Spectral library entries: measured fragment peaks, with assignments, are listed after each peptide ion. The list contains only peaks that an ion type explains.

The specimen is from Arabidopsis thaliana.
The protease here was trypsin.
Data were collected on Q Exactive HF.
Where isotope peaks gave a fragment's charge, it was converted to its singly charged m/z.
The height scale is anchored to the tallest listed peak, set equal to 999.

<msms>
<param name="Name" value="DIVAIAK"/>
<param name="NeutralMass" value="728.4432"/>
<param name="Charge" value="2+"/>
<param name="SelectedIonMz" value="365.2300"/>
<mz_values>72.081 84.081 86.097 88.040 129.102 130.086 147.113 157.134 171.113 185.128 200.139 201.123 218.150 229.118 251.174 284.196 331.233 355.233 402.271 501.340</mz_values>
<intensity_values>105 37 253 39 71 26 102 41 49 38 37 999 208 160 13 66 81 20 159 365</intensity_values>
<assignment>"imm(V)" "imm(K-NH3)" "imm(L/I)" "a1" "y1-H2O" "y1-NH3" "y1" "int AI-CO" "int VA" "int AI" "y2-H2O" "a2" "y2" "b2" "y5++" "int IVA" "y3" "int VAIA" "y4" "y5"</assignment>
</msms>
How sure: 0.99

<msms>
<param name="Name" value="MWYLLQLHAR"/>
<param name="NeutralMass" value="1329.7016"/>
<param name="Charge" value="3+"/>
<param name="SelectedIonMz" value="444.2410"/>
<mz_values>101.071 104.053 110.072 136.076 159.092 175.119 199.180 227.175 242.150 246.156 248.654 249.160 277.155 290.132 304.168 312.682 318.126 322.154 350.149 355.233 366.189 383.215 390.237 463.232 481.191 496.299 498.784 607.330 624.357 720.417 737.441 850.525 1013.588 1182.639 1199.669</mz_values>
<intensity_values>54 474 52 408 310 144 107 48 67 135 14 479 303 779 86 47 227 184 162 37 37 278 36 37 17 335 14 42 490 35 999 533 267 310 35</intensity_values>
<assignment>"imm(Q)" "imm(M)" "imm(H)" "imm(Y)" "imm(W)" "y1" "int LL-CO" "int LL" "int LQ" "y2" "y4++" "int YL-CO" "int YL" "a2" "y5-NH3++" "y5++" "b2" "int WY-CO" "int WY" "int LLQ" "y3-NH3" "y3" "int YLL" "int WYL" "b3" "y4" "y8-NH3++" "y5-NH3" "y5" "y6-NH3" "y6" "y7" "y8" "y9-NH3" "y9"</assignment>
</msms>
How sure: 0.99

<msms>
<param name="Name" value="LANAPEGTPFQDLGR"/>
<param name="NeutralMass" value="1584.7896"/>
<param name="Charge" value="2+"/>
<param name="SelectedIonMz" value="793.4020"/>
<mz_values>120.081 157.133 158.092 169.097 175.119 185.128 186.087 199.108 227.103 232.140 257.125 284.124 299.171 342.213 345.224 370.208 385.172 460.252 588.309 599.795 832.431 933.479 990.500 1119.535 1198.584 1199.564 1216.595 1287.633 1401.671</mz_values>
<intensity_values>28 30 45 16 21 66 55 15 31 24 37 14 305 80 71 121 32 24 17 42 283 24 133 44 27 16 999 104 18</intensity_values>
<assignment>"imm(F)" "a2" "y1-NH3" "int AP" "y1" "b2" "int AN" "int TP" "int PE" "y2" "int ANA" "int PEG" "b3" "a4" "y3" "b4" "int PEGT" "y4" "y5" "y11-H2O++" "y7" "y8" "y9" "y10" "y11-H2O" "y11-NH3" "y11" "y12" "y13"</assignment>
</msms>
How sure: 0.99

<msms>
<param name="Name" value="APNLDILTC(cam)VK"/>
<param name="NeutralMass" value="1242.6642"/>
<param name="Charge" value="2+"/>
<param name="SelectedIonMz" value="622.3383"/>
<mz_values>86.097 87.056 129.102 130.086 133.043 141.102 147.113 169.097 184.109 200.139 212.103 228.134 246.183 266.113 283.140 325.187 343.162 368.228 396.224 406.212 440.213 507.259 511.251 553.300 620.343 666.385 733.427 848.453 961.541 1058.546 1075.583 1155.607 1172.634</mz_values>
<intensity_values>248 213 133 69 38 387 163 264 20 128 340 108 64 43 260 139 55 146 94 141 155 327 143 38 406 16 398 743 412 37 553 141 999</intensity_values>
<assignment>"imm(L/I)" "imm(N)" "y1-H2O" "y1-NH3" "imm(C(cam))" "a2" "y1" "b2" "int PN-CO" "int NL-CO" "int PN" "int NL" "y2" "b3-NH3" "b3" "int PNL" "int NLD" "a4" "b4" "y3" "int PNLD" "y4" "b5" "int PNLDI" "y5" "int PNLDIL" "y6" "y7" "y8" "y9-NH3" "y9" "y10-NH3" "y10"</assignment>
</msms>
How sure: 0.99